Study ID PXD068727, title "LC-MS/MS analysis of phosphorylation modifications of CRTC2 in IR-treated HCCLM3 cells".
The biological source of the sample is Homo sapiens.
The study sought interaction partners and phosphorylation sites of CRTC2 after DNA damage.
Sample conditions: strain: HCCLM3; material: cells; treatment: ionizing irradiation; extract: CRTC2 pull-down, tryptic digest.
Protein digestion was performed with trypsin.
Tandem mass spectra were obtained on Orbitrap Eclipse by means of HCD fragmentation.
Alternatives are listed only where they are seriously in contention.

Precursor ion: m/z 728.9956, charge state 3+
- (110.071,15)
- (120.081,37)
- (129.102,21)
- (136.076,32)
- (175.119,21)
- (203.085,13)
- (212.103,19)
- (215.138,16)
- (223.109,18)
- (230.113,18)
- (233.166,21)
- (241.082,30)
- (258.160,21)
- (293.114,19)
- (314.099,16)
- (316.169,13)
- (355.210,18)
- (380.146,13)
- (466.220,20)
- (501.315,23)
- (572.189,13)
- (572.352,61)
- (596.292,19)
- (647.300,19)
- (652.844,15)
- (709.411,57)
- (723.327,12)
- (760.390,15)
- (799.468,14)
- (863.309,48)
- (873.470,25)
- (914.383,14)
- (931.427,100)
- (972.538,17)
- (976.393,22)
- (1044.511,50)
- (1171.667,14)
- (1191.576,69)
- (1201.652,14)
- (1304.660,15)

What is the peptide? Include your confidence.
QEEDSYEIFIC[+119.0041]HANVIR - very likely

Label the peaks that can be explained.
imm H = 110.071, imm F = 120.081, imm Y = 136.076, y1 = 175.119, a2 = 230.113, b2-NH3 = 241.082, int(YE) = 293.114, y6++ = 355.210, int(SYE) = 380.146, y7++ = 466.220, y4 = 501.315, b5-NH3 = 572.189, y5 = 572.352, y9++ = 596.292, y6 = 709.411, precursor-NH3+++ = 723.327, b7-H2O = 863.309, y7 = 931.427, b8-H2O = 976.393, y8 = 1044.511, y9 = 1191.576, y10 = 1304.660

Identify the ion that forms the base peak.
At m/z 931.427: y7, corresponding to the last 7 residues (CHANVIR), charge 1+.